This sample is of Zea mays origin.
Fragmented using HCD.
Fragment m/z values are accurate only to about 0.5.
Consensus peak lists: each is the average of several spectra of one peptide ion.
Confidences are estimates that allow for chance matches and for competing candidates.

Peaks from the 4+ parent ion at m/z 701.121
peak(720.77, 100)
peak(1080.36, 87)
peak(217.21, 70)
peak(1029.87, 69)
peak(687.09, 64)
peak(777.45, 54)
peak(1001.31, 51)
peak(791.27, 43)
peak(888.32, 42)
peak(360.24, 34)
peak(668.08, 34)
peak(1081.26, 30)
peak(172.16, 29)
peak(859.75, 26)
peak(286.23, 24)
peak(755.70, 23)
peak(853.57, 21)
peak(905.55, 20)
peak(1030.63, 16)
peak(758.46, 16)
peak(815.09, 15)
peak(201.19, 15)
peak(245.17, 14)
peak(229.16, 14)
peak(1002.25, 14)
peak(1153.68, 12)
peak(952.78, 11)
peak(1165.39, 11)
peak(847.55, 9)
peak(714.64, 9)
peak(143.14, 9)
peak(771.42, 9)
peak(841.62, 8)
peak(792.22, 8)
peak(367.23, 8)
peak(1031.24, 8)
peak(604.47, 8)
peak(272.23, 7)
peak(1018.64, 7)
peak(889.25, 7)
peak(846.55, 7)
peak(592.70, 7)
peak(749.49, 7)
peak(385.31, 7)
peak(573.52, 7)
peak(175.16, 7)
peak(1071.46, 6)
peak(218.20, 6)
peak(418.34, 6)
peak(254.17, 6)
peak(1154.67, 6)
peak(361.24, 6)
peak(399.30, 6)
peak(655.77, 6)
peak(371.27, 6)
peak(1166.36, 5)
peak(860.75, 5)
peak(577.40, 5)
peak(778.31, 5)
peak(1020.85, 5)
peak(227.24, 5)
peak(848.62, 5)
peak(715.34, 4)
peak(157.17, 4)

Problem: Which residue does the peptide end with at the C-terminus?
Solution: Arginine (R)

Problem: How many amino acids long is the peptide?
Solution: It has 27 residues.

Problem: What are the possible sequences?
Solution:
1. MIDLGITGPEGHALSRPPILEGEATAR - very strong

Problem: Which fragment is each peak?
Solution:
157.17 → y1-H2O
175.16 → y1
217.21 → a2
227.24 → b2-H2O
229.16 → y2-NH3
245.17 → b2
360.24 → b3
361.24 → b3 13C
367.23 → y7++
418.34 → y4
577.40 → y11++
604.47 → y6
668.08 → y19+++
687.09 → y20+++
715.34 → y7-H2O
720.77 → y21+++
755.70 → y14++
758.46 → y22+++
777.45 → y23+++
791.27 → y15++
815.09 → y24+++
846.55 → y8
859.75 → y16++
888.32 → y17++
952.78 → y18++
1001.31 → y19++
1029.87 → y20++
1080.36 → y21++
1153.68 → y11
1154.67 → y11 13C
1165.39 → y23++

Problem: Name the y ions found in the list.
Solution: y1, y4, y6, y7, y8, y11, y14, y15, y16, y17, y18, y19, y20, y21, y22, y23 and y24.

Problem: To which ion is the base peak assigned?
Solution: The signal at m/z 720.77 is annotated y21+++: the last 21 residues (TGPEGHALSRPPILEGEATAR), charge 3+.

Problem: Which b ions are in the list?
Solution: b2 and b3.

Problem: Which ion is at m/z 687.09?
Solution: At m/z 687.09 the ion is y20+++, which denotes the last 20 residues (GPEGHALSRPPILEGEATAR), charge 3+.